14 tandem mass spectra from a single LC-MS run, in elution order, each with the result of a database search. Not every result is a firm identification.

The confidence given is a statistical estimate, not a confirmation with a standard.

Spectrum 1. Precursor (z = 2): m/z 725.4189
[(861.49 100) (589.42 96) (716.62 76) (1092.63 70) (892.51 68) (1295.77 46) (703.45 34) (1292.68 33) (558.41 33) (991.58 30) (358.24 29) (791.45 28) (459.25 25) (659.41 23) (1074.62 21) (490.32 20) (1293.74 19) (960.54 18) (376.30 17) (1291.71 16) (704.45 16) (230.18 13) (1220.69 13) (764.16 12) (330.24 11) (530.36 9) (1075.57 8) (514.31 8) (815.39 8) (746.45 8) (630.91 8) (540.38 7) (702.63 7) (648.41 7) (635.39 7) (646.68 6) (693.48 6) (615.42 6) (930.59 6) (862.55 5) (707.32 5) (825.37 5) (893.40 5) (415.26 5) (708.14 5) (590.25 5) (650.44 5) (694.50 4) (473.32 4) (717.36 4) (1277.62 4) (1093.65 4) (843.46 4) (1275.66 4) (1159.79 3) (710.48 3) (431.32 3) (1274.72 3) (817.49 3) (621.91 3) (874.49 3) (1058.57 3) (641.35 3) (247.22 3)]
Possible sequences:
1. (tmt)-QTVTSDVNK(tmt) 0.99
PTMs: a TMT 6/10/11-plex tag on the N-terminus and a TMT 6/10/11-plex tag on K9; Matched intensity: 69%
Annotation: 330.24 [a1] | 358.24 [b1] | 376.30 [y1] | 431.32 [a2] | 459.25 [b2] | 473.32 [y2-NH3] | 490.32 [y2] | 530.36 [a3] | 540.38 [b3-H2O] | 558.41 [b3] | 589.42 [y3] | 590.25 [y3 iso1] | 641.35 [b4-H2O] | 659.41 [b4] | 704.45 [y4] | 716.62 [p-H2O²⁺] | 746.45 [b5] | 791.45 [y5] | 843.46 [b6-H2O] | 861.49 [b6] | 862.55 [b6 iso1] | 874.49 [y6-H2O] | 892.51 [y6] | 893.40 [y6 iso1] | 960.54 [b7] | 991.58 [y7] | 1074.62 [b8] | 1092.63 [y8] | 1093.65 [y8 iso1]

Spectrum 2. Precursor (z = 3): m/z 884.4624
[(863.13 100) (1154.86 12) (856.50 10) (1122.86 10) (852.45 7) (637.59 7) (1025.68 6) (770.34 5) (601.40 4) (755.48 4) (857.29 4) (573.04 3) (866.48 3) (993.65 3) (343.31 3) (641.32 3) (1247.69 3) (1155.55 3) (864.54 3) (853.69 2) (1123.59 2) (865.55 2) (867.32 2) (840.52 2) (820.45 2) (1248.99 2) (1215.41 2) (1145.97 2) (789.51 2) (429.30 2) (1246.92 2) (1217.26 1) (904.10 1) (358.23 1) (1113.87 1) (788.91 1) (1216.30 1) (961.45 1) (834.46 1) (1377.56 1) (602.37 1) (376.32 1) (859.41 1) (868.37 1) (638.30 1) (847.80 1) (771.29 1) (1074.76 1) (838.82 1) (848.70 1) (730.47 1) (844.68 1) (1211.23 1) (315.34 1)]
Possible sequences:
1. (tmt)-LPQM(ox)ETEGMDEGK(tmt)EPQK(tmt) via the M+1 peak 0.95
PTMs: a TMT 6/10/11-plex tag on the N-terminus, oxidation on M4, a TMT 6/10/11-plex tag on K13 and a TMT 6/10/11-plex tag on K17; Matched intensity: 17%
Annotation: 343.31 [b1] | 573.04 [y6²⁺] | 601.40 [y3] | 602.37 [y3 iso1] | 637.59 [y7²⁺] | 770.34 [y16³⁺] | 1025.68 [b14²⁺] | 1154.86 [y16²⁺]

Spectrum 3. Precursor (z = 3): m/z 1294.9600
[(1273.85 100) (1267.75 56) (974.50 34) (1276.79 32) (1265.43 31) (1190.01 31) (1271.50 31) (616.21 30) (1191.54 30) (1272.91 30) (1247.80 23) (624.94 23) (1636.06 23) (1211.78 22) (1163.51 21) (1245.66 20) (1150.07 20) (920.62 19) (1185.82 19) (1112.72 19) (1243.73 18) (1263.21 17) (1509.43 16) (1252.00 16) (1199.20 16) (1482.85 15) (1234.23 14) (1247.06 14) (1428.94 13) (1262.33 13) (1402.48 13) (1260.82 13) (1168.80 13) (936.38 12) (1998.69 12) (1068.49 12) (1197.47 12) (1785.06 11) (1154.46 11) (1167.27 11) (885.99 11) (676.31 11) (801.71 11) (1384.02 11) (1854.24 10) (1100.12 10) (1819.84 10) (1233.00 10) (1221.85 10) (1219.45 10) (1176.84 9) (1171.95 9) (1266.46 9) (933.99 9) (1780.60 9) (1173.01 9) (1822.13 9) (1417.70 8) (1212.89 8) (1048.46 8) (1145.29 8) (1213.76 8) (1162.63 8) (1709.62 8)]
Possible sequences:
1. (tmt)-LGTDK(tmt)C(cam)DNSSM(ox)SLQMGYTQGANQSGQVFGLGR via the M+1 peak 0.65
2. (tmt)-LGTDK(tmt)C(cam)DNSSMSLQM(ox)GYTQGANQSGQVFGLGR via the M+1 peak 0.25
The peaks do not settle the modification site.
Annotation (best match): 616.21 [b4] | 624.94 [b7²⁺] | 885.99 [b12²⁺] | 920.62 [y9] | 936.38 [y18²⁺] | 1048.46 [y10] | 1100.12 [y21²⁺] | 1162.63 [y11] | 1233.00 [b18²⁺] | 1260.82 [y24²⁺] | 1417.70 [b22²⁺] | 1854.24 [b31²⁺]

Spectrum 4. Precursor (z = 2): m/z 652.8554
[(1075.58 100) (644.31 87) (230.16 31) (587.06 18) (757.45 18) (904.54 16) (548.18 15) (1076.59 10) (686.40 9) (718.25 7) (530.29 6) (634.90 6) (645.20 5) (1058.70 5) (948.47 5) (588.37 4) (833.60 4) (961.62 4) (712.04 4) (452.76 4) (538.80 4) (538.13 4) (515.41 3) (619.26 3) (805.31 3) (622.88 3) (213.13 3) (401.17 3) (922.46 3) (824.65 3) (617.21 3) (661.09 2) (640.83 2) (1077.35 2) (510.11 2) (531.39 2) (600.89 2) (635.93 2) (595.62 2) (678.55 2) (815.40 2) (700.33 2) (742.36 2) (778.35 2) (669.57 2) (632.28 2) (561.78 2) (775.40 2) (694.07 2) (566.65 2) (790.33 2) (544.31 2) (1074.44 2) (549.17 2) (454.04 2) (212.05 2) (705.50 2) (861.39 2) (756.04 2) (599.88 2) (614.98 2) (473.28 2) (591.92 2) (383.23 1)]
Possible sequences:
1. (tmt)-TIAEIFGNPN 0.99
PTMs: a TMT 6/10/11-plex tag on the N-terminus; Matched intensity: 48%
Annotation: 213.13 [y2-NH3] | 230.16 [y2] | 401.17 [y4] | 515.41 [b3] | 530.29 [y5-H2O] | 531.39 [y5-H2O iso1] | 548.18 [y5] | 549.17 [y5 iso1] | 757.45 [b5] | 904.54 [b6] | 961.62 [b7] | 1058.70 [b8-NH3] | 1075.58 [b8] | 1076.59 [b8 iso1]

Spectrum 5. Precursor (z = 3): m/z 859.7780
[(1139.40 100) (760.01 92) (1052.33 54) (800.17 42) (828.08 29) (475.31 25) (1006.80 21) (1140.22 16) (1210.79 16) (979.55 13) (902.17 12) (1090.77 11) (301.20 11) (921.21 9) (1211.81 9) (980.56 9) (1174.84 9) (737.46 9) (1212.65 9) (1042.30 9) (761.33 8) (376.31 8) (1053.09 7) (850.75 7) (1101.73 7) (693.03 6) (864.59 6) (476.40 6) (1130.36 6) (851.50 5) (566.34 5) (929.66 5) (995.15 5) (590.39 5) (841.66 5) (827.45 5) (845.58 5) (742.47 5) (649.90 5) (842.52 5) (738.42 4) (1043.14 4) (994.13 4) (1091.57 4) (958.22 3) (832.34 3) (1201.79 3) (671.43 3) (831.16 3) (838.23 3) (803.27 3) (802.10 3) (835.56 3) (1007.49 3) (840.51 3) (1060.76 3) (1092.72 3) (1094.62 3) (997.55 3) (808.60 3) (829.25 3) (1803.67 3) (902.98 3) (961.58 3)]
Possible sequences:
1. (tmt)-APPAPGPASGGSGEVDELFDVK(tmt) with a sodium ion in place of a proton (+21.982 Da); the site is not settled 0.90
Annotation: 301.20 [b1] | 376.31 [y1] | 475.31 [y2] | 476.40 [y2 iso1] | 566.34 [b4] | 590.39 [y3] | 737.46 [y4] | 738.42 [y4 iso1] | 800.17 [b16²⁺] | 802.10 [y13²⁺] | 845.58 [y14²⁺] | 864.59 [b17²⁺] | 921.21 [b18²⁺] | 929.66 [y16²⁺] | 958.22 [y17²⁺] | 961.58 [y6-H2O] | 979.55 [y6] | 980.56 [y6 iso1] | 997.55 [y18-H2O²⁺] | 1006.80 [y18²⁺] | 1042.30 [y19²⁺] | 1052.33 [b20²⁺] | 1090.77 [y20²⁺] | 1101.73 [b21²⁺] | 1139.40 [y21²⁺]

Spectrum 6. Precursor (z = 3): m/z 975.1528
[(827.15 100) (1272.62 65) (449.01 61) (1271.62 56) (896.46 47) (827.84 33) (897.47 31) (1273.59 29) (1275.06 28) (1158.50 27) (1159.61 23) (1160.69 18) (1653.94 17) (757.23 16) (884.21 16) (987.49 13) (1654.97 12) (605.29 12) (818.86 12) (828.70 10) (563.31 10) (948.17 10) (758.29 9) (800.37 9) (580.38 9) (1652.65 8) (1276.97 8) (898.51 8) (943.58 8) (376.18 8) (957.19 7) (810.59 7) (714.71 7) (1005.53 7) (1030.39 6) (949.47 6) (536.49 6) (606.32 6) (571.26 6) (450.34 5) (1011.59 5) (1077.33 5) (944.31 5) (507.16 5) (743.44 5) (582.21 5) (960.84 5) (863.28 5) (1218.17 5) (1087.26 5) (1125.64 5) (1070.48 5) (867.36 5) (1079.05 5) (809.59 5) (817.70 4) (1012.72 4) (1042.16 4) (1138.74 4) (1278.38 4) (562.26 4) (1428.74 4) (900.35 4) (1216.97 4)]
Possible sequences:
1. (tmt)-GYIW(kyn)NYGAIPQTWEDPGHNDK(tmt) 0.85
PTMs: a TMT 6/10/11-plex tag on the N-terminus, oxidation to kynurenine on W4 and a TMT 6/10/11-plex tag on K21; Matched intensity: 52%
Annotation: 376.18 [y1] | 449.01 [y6²⁺] | 450.34 [b2] | 563.31 [b3] | 605.29 [y3] | 606.32 [y3 iso1] | 827.15 [y12²⁺] | 867.36 [b5] | 896.46 [y6] | 897.47 [y6 iso1] | 957.19 [b14²⁺] | 1005.53 [b15-H2O²⁺] | 1011.59 [y7] | 1012.72 [y7 iso1] | 1030.39 [b6] | 1070.48 [b7-NH3] | 1158.50 [b8] | 1159.61 [b8 iso1] | 1216.97 [b19²⁺] | 1271.62 [b9] | 1275.06 [b20²⁺] | 1652.65 [y12]

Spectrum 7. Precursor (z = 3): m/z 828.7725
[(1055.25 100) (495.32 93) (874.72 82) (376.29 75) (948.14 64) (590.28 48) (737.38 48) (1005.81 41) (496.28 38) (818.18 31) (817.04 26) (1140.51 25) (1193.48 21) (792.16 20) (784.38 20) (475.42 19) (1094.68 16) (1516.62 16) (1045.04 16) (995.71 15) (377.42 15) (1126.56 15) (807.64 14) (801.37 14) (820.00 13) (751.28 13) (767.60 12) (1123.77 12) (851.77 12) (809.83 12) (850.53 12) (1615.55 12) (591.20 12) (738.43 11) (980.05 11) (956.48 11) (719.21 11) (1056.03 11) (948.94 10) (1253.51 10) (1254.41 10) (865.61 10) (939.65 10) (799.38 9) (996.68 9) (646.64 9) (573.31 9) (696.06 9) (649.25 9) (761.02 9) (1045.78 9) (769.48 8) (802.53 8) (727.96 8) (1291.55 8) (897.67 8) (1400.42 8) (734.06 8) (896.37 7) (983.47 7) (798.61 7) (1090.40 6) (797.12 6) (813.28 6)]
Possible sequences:
1. (tmt)-PPAPGPASGGSGEVDELFDVK(tmt) 0.99
PTMs: a TMT 6/10/11-plex tag on the N-terminus and a TMT 6/10/11-plex tag on K21; Matched intensity: 64%
Annotation: 376.29 [y1] | 377.42 [y1 iso1] | 475.42 [y2] | 495.32 [b3] | 496.28 [b3 iso1] | 590.28 [y3] | 591.20 [y3 iso1] | 646.64 [b13²⁺] | 649.25 [b5] | 696.06 [b14²⁺] | 734.06 [y11²⁺] | 737.38 [y4] | 738.43 [y4 iso1] | 799.38 [b7-H2O] | 818.18 [b16²⁺] | 850.53 [y5] | 865.61 [b17-H2O²⁺] | 874.72 [b17²⁺] | 948.14 [b18²⁺] | 995.71 [y18²⁺] | 1005.81 [b19²⁺] | 1055.25 [b20²⁺] | 1094.68 [y7] | 1193.48 [y8] | 1291.55 [b13]

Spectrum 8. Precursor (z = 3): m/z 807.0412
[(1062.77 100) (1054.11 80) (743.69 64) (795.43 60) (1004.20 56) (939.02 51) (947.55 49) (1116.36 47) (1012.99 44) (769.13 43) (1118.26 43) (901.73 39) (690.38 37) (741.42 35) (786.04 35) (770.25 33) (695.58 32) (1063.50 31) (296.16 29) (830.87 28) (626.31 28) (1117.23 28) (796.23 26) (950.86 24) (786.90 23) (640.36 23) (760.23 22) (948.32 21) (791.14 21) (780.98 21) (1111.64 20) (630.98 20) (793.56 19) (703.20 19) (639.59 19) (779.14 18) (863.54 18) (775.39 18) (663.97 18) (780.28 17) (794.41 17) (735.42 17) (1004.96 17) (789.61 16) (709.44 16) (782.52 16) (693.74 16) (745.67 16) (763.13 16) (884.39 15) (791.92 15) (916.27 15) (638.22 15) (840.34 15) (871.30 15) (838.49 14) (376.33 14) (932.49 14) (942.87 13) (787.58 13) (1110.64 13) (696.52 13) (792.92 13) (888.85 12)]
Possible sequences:
1. (tmt)-NQAFIEMNTEEAANTMVNY 0.90
PTMs: a TMT 6/10/11-plex tag on the N-terminus; Matched intensity: 33%
Annotation: 296.16 [y2] | 630.98 [b9-H2O²⁺] | 690.38 [b4] | 695.58 [b10-H2O²⁺] | 741.42 [y6] | 769.13 [b11²⁺] | 795.43 [b12-H2O²⁺ or y7-NH3] | 932.49 [b6] | 947.55 [b15²⁺] | 1004.20 [b16-H2O²⁺] | 1012.99 [b16²⁺] | 1062.77 [b17²⁺] | 1063.50 [b7] | 1110.64 [b18-H2O²⁺]

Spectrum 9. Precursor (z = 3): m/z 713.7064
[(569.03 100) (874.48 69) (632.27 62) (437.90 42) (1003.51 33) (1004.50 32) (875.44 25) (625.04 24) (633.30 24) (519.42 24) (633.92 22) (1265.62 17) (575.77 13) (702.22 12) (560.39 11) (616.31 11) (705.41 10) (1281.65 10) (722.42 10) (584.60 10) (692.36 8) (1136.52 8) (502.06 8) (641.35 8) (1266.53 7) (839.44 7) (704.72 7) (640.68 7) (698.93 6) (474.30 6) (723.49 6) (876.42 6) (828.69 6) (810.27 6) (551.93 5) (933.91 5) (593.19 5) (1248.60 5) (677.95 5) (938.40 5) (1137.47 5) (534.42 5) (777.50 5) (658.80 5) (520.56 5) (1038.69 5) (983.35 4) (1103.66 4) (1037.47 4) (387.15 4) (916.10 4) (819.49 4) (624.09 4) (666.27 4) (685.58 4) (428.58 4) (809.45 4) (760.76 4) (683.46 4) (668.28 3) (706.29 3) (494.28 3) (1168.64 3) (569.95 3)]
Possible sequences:
1. (tmt)-MLTFSNNVEPAN(deam)GFLVR 0.85
PTMs: a TMT 6/10/11-plex tag on the N-terminus and deamidation on N12; Matched intensity: 50%
Annotation: 437.90 [y8²⁺] | 474.30 [b2] | 519.42 [b7²⁺] | 534.42 [y4] | 551.93 [y10²⁺] | 569.03 [b8²⁺] | 705.41 [b4-NH3] | 722.42 [b4] | 723.49 [b4 iso1] | 777.50 [y7] | 809.45 [b5] | 874.48 [y8] | 875.44 [y8 iso1] | 1003.51 [y9] | 1037.47 [b7] | 1136.52 [b8] | 1137.47 [b8 iso1] | 1248.60 [b9-NH3] | 1265.62 [b9] | 1266.53 [b9 iso1]

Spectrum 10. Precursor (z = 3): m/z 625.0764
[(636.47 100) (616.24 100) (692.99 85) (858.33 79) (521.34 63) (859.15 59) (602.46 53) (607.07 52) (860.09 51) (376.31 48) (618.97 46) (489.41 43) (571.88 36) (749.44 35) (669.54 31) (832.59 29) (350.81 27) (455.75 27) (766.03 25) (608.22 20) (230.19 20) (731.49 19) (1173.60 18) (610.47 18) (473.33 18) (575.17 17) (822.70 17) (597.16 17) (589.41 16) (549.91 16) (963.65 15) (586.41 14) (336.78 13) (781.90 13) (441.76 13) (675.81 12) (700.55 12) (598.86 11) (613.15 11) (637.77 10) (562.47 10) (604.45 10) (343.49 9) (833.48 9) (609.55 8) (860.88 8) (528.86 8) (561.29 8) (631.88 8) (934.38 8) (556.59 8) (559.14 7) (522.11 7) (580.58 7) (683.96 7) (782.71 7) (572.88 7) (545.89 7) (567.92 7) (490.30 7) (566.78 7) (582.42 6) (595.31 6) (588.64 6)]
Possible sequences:
1. (tmt)-LK(tmt)PLMTELLK(tmt) 0.99
PTMs: a TMT 6/10/11-plex tag on the N-terminus, a TMT 6/10/11-plex tag on K2 and a TMT 6/10/11-plex tag on K10; Matched intensity: 43%
Annotation: 350.81 [b2²⁺] | 376.31 [y1] | 473.33 [y6-H2O²⁺] | 489.41 [y2] | 490.30 [y2 iso1] | 521.34 [b5²⁺] | 571.88 [b6²⁺] | 602.46 [y3] | 636.47 [b7²⁺] | 683.96 [b8-H2O²⁺] | 692.99 [b8²⁺] | 700.55 [b2] | 731.49 [y4] | 749.44 [b9²⁺] | 766.03 [y9²⁺] | 832.59 [y5] | 833.48 [y5 iso1] | 963.65 [y6] | 1173.60 [y8]

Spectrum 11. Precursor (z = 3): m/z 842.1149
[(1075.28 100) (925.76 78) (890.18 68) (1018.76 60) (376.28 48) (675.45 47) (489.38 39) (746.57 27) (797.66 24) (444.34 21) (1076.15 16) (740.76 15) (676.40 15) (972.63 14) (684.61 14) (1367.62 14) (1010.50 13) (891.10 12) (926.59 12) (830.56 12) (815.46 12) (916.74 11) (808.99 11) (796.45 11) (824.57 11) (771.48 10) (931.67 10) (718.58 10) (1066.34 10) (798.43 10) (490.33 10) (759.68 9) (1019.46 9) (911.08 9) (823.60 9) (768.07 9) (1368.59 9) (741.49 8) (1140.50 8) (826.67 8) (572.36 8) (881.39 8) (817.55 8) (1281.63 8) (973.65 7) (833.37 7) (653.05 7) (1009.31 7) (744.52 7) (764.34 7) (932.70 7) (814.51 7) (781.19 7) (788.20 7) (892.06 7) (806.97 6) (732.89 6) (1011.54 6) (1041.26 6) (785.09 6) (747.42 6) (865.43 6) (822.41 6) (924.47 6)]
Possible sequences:
1. (tmt)-TIQQC(triox)C(cam)ENILLNAAWLK(tmt) 0.85
PTMs: a TMT 6/10/11-plex tag on the N-terminus, trioxidation on C5, carbamidomethylation on C6 and a TMT 6/10/11-plex tag on K17; Matched intensity: 64%
Annotation: 376.28 [y1] | 444.34 [b2] | 489.38 [y2] | 490.33 [y2 iso1] | 572.36 [b3] | 675.45 [y3] | 676.40 [y3 iso1] | 684.61 [b9²⁺ or y10-NH3²⁺] | 740.76 [b10²⁺] | 746.57 [y4] | 747.42 [y4 iso1] | 797.66 [b11²⁺] | 817.55 [y5] | 833.37 [b5-H2O] | 890.18 [b13²⁺] | 925.76 [b14²⁺] | 931.67 [y6] | 932.70 [y6 iso1] | 1018.76 [b15²⁺] | 1041.26 [y15²⁺] | 1075.28 [b16²⁺] | 1140.50 [b7] | 1367.62 [b9] | 1368.59 [b9 iso1]

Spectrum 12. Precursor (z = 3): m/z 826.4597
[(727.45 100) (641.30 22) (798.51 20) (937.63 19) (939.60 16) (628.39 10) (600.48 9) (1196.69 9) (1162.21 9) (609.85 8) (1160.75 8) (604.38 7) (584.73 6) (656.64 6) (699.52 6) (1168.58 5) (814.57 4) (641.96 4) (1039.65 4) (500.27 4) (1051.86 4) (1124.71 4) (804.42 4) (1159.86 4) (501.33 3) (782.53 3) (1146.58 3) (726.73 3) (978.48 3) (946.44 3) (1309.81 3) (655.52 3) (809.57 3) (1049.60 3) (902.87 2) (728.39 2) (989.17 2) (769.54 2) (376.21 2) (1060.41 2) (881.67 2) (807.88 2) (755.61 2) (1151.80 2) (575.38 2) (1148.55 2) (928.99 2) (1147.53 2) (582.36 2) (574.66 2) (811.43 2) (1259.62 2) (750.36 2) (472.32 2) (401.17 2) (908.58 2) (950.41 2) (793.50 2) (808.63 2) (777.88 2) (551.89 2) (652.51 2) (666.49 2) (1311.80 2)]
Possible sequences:
1. (tmt)-GLTVPIASIDIPSGWDVEK(tmt), carrying a sodium ion in place of a proton (+21.982 Da) at an undetermined site 0.90
Annotation: 376.21 [y1] | 501.33 [b3] | 600.48 [b4] | 604.38 [y3] | 641.30 [y9²⁺] | 655.52 [b11²⁺] | 755.61 [y11²⁺] | 782.53 [a6] | 881.67 [b7] | 937.63 [b16²⁺] | 939.60 [y15²⁺] | 989.17 [y16²⁺] | 1039.65 [y17²⁺] | 1168.58 [y8] | 1196.69 [b10] | 1309.81 [b11]

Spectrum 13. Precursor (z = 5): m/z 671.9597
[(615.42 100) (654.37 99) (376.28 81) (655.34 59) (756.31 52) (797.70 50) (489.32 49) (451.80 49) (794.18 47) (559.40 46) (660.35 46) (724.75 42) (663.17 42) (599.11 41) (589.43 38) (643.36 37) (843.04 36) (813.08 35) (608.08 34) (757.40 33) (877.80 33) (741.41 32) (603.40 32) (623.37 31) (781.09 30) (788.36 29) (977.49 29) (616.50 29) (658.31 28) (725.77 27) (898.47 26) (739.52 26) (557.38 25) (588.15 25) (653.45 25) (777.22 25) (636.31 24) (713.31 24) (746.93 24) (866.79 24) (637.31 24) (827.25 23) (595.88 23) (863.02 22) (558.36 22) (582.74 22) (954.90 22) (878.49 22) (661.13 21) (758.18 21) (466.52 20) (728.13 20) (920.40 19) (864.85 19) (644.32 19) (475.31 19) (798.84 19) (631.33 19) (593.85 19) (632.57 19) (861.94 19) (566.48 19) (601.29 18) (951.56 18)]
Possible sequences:
1. (tmt)-LVDISYGGEN(deam)GFNQAIELSTEVLSNVK(tmt) 0.60
2. (tmt)-LVDISYGGENGFN(deam)QAIELSTEVLSNVK(tmt) 0.25
Annotation (best match): 376.28 [y1] | 475.31 [y2] | 557.38 [b3] | 589.43 [y3] | 739.52 [b5-H2O] | 781.09 [y12²⁺] | 863.02 [b14²⁺] | 898.47 [b15²⁺] | 920.40 [b6] | 954.90 [b16²⁺] | 977.49 [b7]

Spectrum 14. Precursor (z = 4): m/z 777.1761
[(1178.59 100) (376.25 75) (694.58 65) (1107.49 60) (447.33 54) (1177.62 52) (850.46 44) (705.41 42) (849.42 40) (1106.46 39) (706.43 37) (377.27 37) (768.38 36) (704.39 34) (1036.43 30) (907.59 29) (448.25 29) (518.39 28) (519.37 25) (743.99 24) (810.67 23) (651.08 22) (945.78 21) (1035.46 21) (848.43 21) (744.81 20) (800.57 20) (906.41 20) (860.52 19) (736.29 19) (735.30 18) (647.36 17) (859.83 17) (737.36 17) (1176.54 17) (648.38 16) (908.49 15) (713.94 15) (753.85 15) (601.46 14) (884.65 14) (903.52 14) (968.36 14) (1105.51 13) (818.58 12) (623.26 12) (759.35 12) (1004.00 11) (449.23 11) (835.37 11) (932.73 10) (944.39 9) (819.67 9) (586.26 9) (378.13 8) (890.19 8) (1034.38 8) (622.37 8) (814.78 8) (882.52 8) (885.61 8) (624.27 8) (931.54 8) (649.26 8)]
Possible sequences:
1. (tmt)-INALTAASEAAC(triox)LIVSVDETIK(tmt)NPR 0.35
2. (tmt)-DGNVLLHEMGLHPRIITEGFEAAK(tmt) 0.25
Different peptides fit this precursor.
Annotation (best match): 601.46 [y8²⁺] | 651.08 [y9²⁺] | 694.58 [y10²⁺] | 743.99 [y11²⁺] | 753.85 [b13²⁺] | 800.57 [y12²⁺] | 810.67 [b14²⁺] | 884.65 [b7] | 885.61 [b7 iso1] | 903.52 [b16²⁺] | 932.73 [y14²⁺] | 968.36 [y15²⁺] | 1004.00 [y16²⁺]

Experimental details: Biological source: Homo sapiens. The sample: fraction: 17. The proteins were cleaved with trypsin. Fragmentation was carried out by CID, with Orbitrap Fusion Lumos as the instrument. Fragments were measured at unit resolution, so match them within 0.5 m/z.